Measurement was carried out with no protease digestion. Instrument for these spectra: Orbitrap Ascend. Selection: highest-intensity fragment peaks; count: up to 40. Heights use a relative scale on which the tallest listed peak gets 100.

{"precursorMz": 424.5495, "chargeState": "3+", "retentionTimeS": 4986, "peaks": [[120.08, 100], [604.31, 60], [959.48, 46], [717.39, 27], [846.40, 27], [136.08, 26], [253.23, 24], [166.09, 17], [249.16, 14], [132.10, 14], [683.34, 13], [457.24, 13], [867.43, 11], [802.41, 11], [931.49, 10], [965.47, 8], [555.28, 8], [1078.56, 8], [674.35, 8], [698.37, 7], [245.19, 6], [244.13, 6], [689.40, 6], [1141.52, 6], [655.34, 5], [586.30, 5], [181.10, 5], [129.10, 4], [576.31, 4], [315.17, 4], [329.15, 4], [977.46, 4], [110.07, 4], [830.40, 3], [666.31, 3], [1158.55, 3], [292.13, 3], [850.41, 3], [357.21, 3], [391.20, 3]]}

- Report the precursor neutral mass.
  The expression (m/z − 1.00728) × 3 evaluates to 1270.627 Da.

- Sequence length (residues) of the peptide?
  It contains 9 residues.

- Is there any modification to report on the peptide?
  No modification to report.

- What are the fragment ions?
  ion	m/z
y1 +F	166.09
y6	867.43
y8 +YQ	1158.55
b5	698.37
b7 +FN	959.48
y6-NH3	850.41
y8-NH3	1141.52
a2	249.16
a7	931.49
int. YQ	292.13
int. HRFN	555.28
Imm-H	110.07
Imm-F	120.08
Imm-Y	136.08

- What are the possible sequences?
  IYQHRFNFF (very strong)

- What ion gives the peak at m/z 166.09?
  The ion observed at m/z 166.09 is y1. It represents the last residue (F), charge 1+.

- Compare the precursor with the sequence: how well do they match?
  Against the calculated m/z of 424.5489, the error is +1.5 ppm.